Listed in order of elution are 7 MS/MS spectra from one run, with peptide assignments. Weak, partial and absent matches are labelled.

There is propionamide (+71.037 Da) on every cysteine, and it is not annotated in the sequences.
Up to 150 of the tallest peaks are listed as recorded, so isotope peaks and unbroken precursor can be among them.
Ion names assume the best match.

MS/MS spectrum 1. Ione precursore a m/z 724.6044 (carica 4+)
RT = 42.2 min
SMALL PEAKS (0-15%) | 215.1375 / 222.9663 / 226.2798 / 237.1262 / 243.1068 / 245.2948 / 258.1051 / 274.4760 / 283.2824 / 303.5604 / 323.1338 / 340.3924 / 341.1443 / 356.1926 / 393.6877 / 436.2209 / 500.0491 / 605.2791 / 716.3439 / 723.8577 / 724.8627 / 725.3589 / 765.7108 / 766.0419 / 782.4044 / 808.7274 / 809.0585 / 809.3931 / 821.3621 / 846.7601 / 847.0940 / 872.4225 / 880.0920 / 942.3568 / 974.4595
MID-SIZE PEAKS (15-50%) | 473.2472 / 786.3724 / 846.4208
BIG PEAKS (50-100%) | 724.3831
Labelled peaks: 473.2472 y5, 237.1262 y5²⁺, 786.3724 y8, 393.6877 y8²⁺, 974.4595 y10, 765.7108 y22³⁺, 808.7274 y23³⁺, 846.4208 y24³⁺, 880.0920 y25³⁺, 258.1051 b3, 341.1443 b4-H2O, 215.1375 int TL, 766.0419 y22³⁺ iso1, 809.0585 y23³⁺ iso1, 809.3931 y23³⁺ iso2, 846.7601 y24³⁺ iso1, 847.0940 y24³⁺ iso2
Rank 1: EGATLEGERPLPVEAEKN[Deamidated]STPSEPGSGR
Chance of being right: 65%
Could also be: EGATLEGERPLPVEAEKNSTPSEPGSGR with an M+1 precursor (prob. 10%); anything else (prob. 25%)
Deamidation and a 13C precursor both add about 1 Da.

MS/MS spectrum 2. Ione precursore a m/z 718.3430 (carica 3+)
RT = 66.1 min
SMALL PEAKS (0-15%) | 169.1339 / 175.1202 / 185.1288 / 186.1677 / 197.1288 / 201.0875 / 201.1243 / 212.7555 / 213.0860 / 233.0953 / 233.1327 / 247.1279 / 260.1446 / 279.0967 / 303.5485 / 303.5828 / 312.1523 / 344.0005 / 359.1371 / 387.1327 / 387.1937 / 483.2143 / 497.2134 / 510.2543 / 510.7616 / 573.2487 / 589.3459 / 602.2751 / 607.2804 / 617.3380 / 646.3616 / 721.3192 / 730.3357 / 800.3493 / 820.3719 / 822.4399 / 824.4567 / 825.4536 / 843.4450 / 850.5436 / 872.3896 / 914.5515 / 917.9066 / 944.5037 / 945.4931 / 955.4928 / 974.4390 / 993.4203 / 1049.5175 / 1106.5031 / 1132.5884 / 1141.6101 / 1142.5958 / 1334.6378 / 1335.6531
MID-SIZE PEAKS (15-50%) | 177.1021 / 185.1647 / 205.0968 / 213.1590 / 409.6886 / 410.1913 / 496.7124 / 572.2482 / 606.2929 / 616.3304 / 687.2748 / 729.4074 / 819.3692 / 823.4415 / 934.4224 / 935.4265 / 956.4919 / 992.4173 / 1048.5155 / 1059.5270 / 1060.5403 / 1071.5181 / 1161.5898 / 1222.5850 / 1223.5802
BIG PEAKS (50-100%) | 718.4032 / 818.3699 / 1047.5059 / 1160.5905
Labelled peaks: 247.1279 y2, 606.2929 y5, 721.3192 y6, 818.3699 y7, 409.6886 y7²⁺, 992.4173 y8, 496.7124 y8²⁺, 917.9066 y15²⁺, 205.0968 b2, 934.4224 b8, 1047.5059 b9, 1160.5905 b10, 1334.6378 b11, 800.3493 y7-H2O, 1142.5958 b10-H2O, 177.1021 a2, 213.0860 int PD, 387.1327 int CPD, 572.2482 int PDCGK, 687.2748 int PDCGKD, 410.1913 y7²⁺ iso1, 497.2134 y8²⁺ iso1, 573.2487 int PDCGK iso1, 819.3692 y7 iso1, 820.3719 y7 iso2, 935.4265 b8 iso1, 993.4203 y8 iso1, 1048.5155 b9 iso1, 1049.5175 b9 iso2, 1161.5898 b10 iso1
Rank 1: GFLTERDDILCPDCGKDI with an M+1 precursor
Chance of being right: 99%
Formula: C91H146N24O32S2
Calculated monoisotopic mass: 2150.9976 Da

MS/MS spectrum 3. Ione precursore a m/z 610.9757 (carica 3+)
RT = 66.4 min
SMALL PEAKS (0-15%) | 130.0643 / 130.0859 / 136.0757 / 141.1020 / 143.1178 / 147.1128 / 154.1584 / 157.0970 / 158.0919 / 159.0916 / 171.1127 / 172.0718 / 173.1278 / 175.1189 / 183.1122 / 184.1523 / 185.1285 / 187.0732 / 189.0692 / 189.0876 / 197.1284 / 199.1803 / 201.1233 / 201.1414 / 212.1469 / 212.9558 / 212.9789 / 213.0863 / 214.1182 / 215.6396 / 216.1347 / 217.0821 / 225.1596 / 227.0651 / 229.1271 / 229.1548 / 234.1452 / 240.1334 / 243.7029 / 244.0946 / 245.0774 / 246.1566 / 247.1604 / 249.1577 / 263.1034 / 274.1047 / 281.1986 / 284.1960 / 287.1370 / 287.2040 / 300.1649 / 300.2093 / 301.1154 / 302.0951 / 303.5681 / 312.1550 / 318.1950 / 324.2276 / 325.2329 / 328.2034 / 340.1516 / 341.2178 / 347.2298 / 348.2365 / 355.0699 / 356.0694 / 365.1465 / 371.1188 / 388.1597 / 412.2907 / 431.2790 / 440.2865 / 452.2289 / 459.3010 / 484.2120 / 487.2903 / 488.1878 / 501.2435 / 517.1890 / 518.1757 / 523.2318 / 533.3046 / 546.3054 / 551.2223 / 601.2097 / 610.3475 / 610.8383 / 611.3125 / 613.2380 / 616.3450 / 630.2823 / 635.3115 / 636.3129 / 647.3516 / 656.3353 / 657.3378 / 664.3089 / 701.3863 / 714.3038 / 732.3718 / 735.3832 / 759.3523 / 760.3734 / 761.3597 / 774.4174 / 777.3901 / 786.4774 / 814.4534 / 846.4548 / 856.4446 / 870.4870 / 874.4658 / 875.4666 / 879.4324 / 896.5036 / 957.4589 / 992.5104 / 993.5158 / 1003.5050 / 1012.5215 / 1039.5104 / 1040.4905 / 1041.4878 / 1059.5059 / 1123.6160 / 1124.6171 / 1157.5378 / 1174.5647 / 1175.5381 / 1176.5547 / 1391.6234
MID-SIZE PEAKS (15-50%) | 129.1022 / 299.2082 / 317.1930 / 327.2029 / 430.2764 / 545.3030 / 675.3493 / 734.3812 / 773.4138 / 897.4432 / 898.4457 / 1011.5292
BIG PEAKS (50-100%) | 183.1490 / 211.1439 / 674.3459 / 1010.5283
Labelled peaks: 175.1189 y1, 246.1566 y2, 317.1930 y3, 430.2764 y4, 215.6396 y4²⁺, 545.3030 y5, 674.3459 y6, 773.4138 y7, 874.4658 y8, 1003.5050 y9, 1391.6234 y13, 157.0970 b2, 214.1182 b3, 327.2029 b4, 440.2865 b5, 957.4589 b10, 158.0919 y1-NH3, 229.1271 y2-NH3, 300.1649 y3-NH3, 656.3353 y6-H2O, 856.4446 y8-H2O, 1157.5378 y11-H2O, 1040.4905 b11-H2O, 129.1022 a2, 299.2082 a4, 412.2907 a5, 274.1047 int SEG, 284.1960 int GII, 247.1604 y2 iso1, 300.2093 a4 iso1, 318.1950 y3 iso1, 328.2034 b4 iso1, 431.2790 y4 iso1, 546.3054 y5 iso1, 657.3378 y6-H2O iso1, 675.3493 y6 iso1, 774.4174 y7 iso1, 875.4666 y8 iso1, 1041.4878 b11-H2O iso1
Rank 1: GVGIISEGN[Deamidated]ETVEDIAAR
Chance of being right: 60%
Could also be: GVGIISEGNETVEDIAAR with an M+1 precursor (prob. 25%); anything else (prob. 15%)
Deamidation and a 13C precursor both add about 1 Da.

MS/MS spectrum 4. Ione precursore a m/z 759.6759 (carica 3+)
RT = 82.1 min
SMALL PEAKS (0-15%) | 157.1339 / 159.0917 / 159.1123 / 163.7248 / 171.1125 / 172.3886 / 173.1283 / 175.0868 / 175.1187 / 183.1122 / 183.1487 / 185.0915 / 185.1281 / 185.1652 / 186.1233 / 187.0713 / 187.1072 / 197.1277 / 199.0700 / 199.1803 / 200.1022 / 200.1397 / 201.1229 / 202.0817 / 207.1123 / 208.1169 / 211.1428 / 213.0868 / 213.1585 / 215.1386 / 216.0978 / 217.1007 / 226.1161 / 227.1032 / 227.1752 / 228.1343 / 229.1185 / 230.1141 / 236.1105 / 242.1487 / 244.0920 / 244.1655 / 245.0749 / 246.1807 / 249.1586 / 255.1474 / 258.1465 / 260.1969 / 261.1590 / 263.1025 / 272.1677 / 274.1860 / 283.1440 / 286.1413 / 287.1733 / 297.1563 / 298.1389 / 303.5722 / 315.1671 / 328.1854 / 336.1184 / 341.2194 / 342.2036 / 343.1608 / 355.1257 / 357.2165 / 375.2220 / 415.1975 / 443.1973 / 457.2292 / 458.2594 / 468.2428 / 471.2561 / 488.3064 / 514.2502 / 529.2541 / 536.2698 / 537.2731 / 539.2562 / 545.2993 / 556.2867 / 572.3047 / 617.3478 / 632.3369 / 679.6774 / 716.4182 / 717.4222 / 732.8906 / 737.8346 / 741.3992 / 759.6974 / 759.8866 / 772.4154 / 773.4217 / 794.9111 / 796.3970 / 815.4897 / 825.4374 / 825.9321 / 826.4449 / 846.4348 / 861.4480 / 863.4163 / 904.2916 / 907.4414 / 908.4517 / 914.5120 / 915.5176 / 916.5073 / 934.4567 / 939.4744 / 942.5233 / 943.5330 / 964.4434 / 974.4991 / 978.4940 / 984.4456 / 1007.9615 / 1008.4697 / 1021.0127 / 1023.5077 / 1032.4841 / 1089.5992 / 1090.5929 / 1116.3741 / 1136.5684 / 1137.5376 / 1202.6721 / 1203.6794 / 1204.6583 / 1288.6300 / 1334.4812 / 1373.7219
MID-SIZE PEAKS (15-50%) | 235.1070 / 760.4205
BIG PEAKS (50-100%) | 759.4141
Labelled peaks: 260.1969 y2, 375.2220 y3, 488.3064 y4, 617.3478 y5, 716.4182 y6, 815.4897 y7, 943.5330 y8, 1373.7219 y12, 863.4163 y15²⁺, 964.4434 y17²⁺, 1007.9615 y18²⁺, 263.1025 b2, 904.2916 b8, 1116.3741 b10, 1334.4812 b12, 357.2165 y3-H2O, 235.1070 a2, 328.1854 int VVE, 342.2036 int VEL, 457.2292 int VELD, 236.1105 a2 iso1, 717.4222 y6 iso1, 1008.4697 y18²⁺ iso1
Rank 1: DFSDSSQDPDFAQVVELDLK + a sodium ion in place of a proton (+21.982 Da) (site open)
Chance of being right: 90%

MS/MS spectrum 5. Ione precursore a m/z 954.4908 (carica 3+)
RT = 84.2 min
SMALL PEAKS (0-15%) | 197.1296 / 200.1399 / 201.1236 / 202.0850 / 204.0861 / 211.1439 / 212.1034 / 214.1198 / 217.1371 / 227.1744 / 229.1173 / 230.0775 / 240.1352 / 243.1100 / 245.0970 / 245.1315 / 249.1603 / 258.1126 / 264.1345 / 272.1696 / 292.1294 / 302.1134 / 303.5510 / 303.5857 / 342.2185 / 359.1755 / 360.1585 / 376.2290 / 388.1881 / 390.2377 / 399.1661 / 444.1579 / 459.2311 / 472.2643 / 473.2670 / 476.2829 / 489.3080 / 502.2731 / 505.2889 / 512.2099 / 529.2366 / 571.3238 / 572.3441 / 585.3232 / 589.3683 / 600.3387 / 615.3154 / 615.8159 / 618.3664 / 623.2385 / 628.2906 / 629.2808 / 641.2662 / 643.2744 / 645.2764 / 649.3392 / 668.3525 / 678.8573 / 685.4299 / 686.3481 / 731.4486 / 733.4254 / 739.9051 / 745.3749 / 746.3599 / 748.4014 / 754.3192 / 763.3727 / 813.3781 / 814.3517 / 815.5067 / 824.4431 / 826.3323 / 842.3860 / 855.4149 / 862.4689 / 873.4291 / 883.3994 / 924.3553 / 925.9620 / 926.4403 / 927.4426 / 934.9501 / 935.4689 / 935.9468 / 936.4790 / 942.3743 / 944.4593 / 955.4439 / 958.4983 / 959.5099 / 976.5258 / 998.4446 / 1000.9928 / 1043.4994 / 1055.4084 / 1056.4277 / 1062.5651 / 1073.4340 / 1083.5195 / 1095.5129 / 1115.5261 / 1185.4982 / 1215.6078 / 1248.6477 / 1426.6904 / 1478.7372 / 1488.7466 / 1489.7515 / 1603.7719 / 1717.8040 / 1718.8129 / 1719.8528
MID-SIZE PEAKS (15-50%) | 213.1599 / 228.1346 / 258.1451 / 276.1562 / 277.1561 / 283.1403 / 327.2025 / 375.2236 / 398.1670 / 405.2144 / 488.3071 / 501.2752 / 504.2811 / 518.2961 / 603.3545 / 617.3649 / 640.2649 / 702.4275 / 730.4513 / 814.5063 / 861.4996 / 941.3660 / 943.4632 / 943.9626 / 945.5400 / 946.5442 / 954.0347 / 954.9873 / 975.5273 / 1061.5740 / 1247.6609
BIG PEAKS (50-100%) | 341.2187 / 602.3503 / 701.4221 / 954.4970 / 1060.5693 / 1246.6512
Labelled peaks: 276.1562 y2, 375.2236 y3, 488.3071 y4, 602.3503 y5, 701.4221 y6, 814.5063 y7, 945.5400 y8, 473.2670 y8²⁺, 1060.5693 y9, 1246.6512 y10, 1488.7466 y13, 1603.7719 y14, 1717.8040 y15, 943.4632 y17²⁺, 213.1599 b2, 341.2187 b3, 504.2811 b4, 617.3649 b5, 730.4513 b6, 861.4996 b7, 975.5273 b8, 258.1451 y2-H2O, 585.3232 y5-NH3, 615.3154 y10-NH3²⁺, 678.8573 y11-H2O²⁺, 934.9501 y17-NH3²⁺, 600.3387 b5-NH3, 958.4983 b8-NH3, 476.2829 a4, 589.3683 a5, 200.1399 int VQ-CO, 201.1236 int VE-CO, 212.1034 int NP, 214.1198 int VN, 217.1371 int LM-CO, 227.1744 int LL, 228.1346 int VQ, 229.1173 int VE, 230.0775 int ND, 243.1100 int GGQ, 245.1315 int LM, 249.1603 int YL-CO, 264.1345 int QY-CO, 277.1561 int YL, 283.1403 int NPA, 292.1294 int QY, 302.1134 int WD, 327.2025 int LVN, 359.1755 int LMN, 360.1585 int DML, 390.2377 int YLL, 398.1670 int PAND, 405.2144 int QYL, 512.2099 int PANDGG, 518.2961 int QYLL, 342.2185 b3 iso1, 376.2290 y3 iso1, 399.1661 int PAND iso1, 489.3080 y4 iso1, 505.2889 b4 iso1, 603.3545 y5 iso1, 615.8159 y10-NH3²⁺ iso1, 618.3664 b5 iso1, 702.4275 y6 iso1, 731.4486 b6 iso1, 815.5067 y7 iso1, 943.9626 y17²⁺ iso1, 944.4593 y17²⁺ iso2, 946.5442 y8 iso1, 959.5099 b8-NH3 iso1, 976.5258 b8 iso1, 1061.5740 y9 iso1, 1247.6609 y10 iso1, 1489.7515 y13 iso1, 1718.8129 y15 iso1
Rank 1: LVQYLLMNPANDGGQWDMLVNIVEK with an M+1 precursor
Chance of being right: 99%
Formula: C128H202N32O38S2
Calculated monoisotopic mass: 2859.4299 Da

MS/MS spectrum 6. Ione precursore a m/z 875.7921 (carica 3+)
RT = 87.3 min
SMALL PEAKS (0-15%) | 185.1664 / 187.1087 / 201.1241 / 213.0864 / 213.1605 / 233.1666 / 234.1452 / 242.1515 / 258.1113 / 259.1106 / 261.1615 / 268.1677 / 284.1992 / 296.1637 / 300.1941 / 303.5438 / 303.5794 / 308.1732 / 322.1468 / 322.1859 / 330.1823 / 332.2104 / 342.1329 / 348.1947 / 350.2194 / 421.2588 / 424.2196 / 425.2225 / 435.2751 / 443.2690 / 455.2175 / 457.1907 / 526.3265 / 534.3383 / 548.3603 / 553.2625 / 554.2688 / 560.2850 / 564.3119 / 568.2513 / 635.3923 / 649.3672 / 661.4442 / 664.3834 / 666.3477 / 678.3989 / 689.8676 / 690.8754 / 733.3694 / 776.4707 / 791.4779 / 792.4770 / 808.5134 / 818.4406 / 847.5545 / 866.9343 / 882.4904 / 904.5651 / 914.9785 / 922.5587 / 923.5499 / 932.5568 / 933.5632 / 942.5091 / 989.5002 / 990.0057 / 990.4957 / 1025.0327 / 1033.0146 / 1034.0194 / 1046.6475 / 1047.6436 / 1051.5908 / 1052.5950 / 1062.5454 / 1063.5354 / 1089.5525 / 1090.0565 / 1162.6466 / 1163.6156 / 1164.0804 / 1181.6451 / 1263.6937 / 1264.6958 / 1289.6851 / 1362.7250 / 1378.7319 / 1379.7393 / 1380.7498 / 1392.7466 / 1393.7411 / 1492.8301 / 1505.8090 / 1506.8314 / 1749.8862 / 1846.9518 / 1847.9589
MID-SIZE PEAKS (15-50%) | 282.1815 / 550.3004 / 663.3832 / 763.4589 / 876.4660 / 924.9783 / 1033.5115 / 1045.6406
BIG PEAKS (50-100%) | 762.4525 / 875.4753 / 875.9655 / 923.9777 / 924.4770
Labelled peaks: 322.1859 y2, 435.2751 y3, 550.3004 y4, 678.3989 y5, 791.4779 y6, 904.5651 y7, 1162.6466 y9, 1263.6937 y10, 1392.7466 y11, 1505.8090 y12, 1749.8862 y14, 1846.9518 y15, 923.9777 y15²⁺, 989.5002 y16²⁺, 1033.0146 y17²⁺, 1089.5525 y18²⁺, 187.1087 b2, 300.1941 b3, 866.9343 y14-NH3²⁺, 914.9785 y15-H2O²⁺, 282.1815 b3-H2O, 330.1823 int SIF-H2O, 342.1329 int PDE, 348.1947 int SIF, 455.2175 int PDEI, 792.4770 y6 iso1, 924.4770 y15²⁺ iso1, 924.9783 y15²⁺ iso2, 990.0057 y16²⁺ iso1, 1033.5115 y17²⁺ iso1, 1034.0194 y17²⁺ iso2, 1090.0565 y18²⁺ iso1, 1264.6958 y10 iso1, 1393.7411 y11 iso1, 1847.9589 y15 iso1
Rank 1: VSIFLSMPDEIETEEIIKDIFR with an M+1 precursor
Chance of being right: 99%
Formula: C119H190N26O38S
Calculated monoisotopic mass: 2623.3455 Da

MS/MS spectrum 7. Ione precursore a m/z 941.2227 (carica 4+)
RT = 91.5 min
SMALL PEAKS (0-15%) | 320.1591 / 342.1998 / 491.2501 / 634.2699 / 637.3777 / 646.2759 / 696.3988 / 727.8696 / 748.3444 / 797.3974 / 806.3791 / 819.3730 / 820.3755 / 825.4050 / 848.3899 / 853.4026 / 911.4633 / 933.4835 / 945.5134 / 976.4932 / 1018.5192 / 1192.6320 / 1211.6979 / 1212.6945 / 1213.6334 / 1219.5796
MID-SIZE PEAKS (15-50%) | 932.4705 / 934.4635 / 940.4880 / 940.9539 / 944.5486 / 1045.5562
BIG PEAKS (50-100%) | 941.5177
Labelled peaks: 634.2699 y6, 320.1591 b3, 748.3444 b7, 819.3730 b8, 932.4705 b9, 1045.5562 b10, 1219.5796 b11, 342.1998 int IID, 820.3755 b8 iso1
Rank 1: FATAEEVALLCVYLASDESAYITGNPVIIDGGWSL with an M+3 precursor
Chance of being right: 55%
Could also be: anything else (prob. 45%)

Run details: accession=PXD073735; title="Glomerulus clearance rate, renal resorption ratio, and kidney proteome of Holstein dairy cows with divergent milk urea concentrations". Organism: Bos taurus. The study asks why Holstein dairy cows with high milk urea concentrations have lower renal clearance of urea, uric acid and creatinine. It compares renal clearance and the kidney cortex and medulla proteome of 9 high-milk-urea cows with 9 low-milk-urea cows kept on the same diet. The sample: strain: German Holstein; material: kidney cortex and medulla; medium: total mixed ration, 15% crude protein. Cleaved with trypsin. What were the spectra measured on? Q Exactive HF.